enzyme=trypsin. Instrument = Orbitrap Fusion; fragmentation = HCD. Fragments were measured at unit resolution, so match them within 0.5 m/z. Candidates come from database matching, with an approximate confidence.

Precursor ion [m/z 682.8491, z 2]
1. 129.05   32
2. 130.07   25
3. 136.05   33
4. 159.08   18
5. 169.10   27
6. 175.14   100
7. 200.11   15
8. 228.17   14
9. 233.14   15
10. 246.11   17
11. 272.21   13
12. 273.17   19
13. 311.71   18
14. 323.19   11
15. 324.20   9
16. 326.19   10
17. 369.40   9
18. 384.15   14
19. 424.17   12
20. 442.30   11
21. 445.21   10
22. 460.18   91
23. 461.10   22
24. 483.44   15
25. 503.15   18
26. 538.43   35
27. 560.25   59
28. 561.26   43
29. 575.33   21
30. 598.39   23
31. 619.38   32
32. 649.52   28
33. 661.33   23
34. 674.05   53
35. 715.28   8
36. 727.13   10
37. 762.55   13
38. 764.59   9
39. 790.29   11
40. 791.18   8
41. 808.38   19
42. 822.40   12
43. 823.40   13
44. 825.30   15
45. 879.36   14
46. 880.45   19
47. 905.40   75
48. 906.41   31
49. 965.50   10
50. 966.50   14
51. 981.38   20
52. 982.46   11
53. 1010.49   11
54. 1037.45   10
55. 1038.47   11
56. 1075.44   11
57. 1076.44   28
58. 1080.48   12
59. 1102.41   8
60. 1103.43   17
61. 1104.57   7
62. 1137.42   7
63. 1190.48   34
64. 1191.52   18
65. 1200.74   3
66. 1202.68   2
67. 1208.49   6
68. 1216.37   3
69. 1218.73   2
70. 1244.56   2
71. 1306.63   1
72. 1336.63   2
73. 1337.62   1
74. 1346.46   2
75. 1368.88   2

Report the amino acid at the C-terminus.
The residue is arginine (R).

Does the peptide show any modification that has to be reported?
Negative.

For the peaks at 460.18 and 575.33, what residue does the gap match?
Gap of 115.15 observed, consistent with residue mass 115.03 for aspartate (D).

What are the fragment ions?
y1 = 175.14 | y4 = 460.18 | y5 = 575.33 | y7 = 825.30 | y9 = 981.38 | y10 = 1137.42 | b2 = 228.17 | b3 = 384.15 | b7 = 790.29 | b8 = 905.40 | b10 = 1075.44 | b10++ = 538.43 | b11 = 1190.48 | y10-H2O++ = 560.25 | b4-NH3 = 424.17 | a2 = 200.11 | p-H2O++ = 674.05 | imm Y = 136.05 | y4 isotope = 461.10 | b8 isotope = 906.41 | y9 isotope = 982.46 | b11 isotope = 1191.52

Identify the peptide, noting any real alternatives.
NLRGVSYDGLDR
Probability: 99%

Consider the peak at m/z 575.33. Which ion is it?
mz=575.33; ion=y5; description=the last 5 residues (DGLDR), charge 1+

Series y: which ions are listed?
y1, y4, y5, y7, y9 and y10.

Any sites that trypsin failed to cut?
Missed cleavage count: 1; located after R3.

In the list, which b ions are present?
b2, b3, b7, b8, b10 and b11.